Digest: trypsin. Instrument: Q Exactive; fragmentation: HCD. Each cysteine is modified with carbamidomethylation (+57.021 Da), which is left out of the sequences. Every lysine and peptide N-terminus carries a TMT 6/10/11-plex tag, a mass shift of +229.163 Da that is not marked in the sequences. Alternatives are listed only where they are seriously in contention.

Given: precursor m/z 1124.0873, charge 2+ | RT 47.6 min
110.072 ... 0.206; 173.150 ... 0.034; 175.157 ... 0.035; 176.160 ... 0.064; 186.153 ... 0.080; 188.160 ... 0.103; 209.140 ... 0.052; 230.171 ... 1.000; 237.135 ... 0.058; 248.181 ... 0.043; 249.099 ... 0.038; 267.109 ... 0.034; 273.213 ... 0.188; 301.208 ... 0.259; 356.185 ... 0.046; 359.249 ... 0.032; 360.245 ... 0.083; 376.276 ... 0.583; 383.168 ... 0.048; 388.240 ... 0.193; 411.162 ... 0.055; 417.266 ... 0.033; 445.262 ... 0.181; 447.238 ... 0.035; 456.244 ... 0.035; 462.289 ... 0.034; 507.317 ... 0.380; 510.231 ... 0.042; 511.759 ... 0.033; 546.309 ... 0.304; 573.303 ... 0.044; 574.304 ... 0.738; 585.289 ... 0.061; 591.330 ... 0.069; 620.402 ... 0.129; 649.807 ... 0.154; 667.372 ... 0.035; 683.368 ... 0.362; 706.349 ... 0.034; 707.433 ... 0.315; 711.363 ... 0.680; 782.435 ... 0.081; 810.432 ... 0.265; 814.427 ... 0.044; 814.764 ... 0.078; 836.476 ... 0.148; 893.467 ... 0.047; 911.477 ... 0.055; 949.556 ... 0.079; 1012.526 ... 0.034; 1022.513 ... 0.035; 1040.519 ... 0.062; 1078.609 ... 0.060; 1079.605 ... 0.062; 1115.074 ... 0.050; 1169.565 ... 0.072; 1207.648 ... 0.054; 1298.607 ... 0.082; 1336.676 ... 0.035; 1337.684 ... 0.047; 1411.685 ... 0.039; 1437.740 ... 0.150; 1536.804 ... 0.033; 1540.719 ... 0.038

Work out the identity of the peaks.
tag ion at 230.171, b4 at 574.304, b5 at 711.363, y1 at 376.276, y2 at 507.317, a5 at 683.368, y4 at 707.433, a4 at 546.309, b6 at 810.432, b1 at 301.208, Imm-H at 110.072, b2 at 388.240, a1 at 273.213, b3 at 445.262, b10++ at 649.807, y10 at 1437.740, y5 at 836.476, y3 at 620.402, a2 at 360.245, b10 at 1298.607, a6 at 782.435, y6 at 949.556, b9 at 1169.565, y7 13C at 1079.605, b8 at 1040.519, b9++ at 585.289, y7 at 1078.609, int(HV) at 237.135, int(SGEH) at 411.162, b7 at 911.477, y8 at 1207.648, int(HV-CO) at 209.140, precursor-H2O++ at 1115.074, b7-H2O at 893.467, y9 13C at 1337.684, b11 at 1411.685, int(EH-H2O) at 249.099, b8-H2O at 1022.513, y9 at 1336.676, a8 at 1012.526, b11++ at 706.349, int(EH) at 267.109, a3 at 417.266, y11 at 1536.804, b8-H2O++ at 511.759, y1-NH3 at 359.249

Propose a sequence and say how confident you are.
ASGEHVTEEEIESLMK
Posterior probability: 99%
Close rivals: none found

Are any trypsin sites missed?
Zero.